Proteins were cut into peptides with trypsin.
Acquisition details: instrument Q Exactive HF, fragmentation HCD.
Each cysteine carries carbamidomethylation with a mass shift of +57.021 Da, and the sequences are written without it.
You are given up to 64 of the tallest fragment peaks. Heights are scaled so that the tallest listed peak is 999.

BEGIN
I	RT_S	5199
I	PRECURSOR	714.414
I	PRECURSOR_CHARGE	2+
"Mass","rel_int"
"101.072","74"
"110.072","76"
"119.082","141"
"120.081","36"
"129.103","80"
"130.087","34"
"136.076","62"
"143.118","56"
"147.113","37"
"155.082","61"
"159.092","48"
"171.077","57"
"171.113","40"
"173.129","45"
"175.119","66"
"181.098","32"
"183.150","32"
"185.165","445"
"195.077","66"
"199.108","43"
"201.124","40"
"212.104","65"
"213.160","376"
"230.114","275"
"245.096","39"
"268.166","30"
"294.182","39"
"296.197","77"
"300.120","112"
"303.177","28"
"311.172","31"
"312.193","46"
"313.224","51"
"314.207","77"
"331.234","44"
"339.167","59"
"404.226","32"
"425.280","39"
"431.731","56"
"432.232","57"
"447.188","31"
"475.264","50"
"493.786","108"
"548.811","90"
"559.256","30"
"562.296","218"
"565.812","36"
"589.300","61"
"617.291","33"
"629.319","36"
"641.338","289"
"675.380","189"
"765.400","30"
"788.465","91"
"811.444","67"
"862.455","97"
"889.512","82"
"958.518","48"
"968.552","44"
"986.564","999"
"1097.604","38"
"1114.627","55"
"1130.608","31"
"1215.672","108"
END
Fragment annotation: y(1) at 175.119; y(3) at 303.177; y(4) at 404.226; y(5) at 475.264; y(6) at 562.296; y(7) at 675.380; y(8) at 788.465; y(9) at 889.512; y(10) at 986.564; y(10)^2+ at 493.786; y(11) at 1114.627; y(12) at 1215.672; b(2) at 213.160; b(3) at 314.207; y(10)-H2O at 968.552; y(11)-NH3 at 1097.604; y(11)-H2O^2+ at 548.811; b(3)-H2O at 296.197; a(2) at 185.165; int. PT-CO at 171.113; int. VT-CO at 173.129; int. PT-H2O at 181.098; int. PT at 199.108; int. VT at 201.124; int. TQ-H2O at 212.104; int. TQ at 230.114; int. PTL-H2O at 294.182; int. PTL at 312.193; int. PTLL at 425.280; imm Q at 101.072
Top hit: LVTQPTLLSATAGR (prob. 99%)
Mods: none
Matched intensity: 66%
Bonds covered: 11 of 13
Organism: Homo sapiens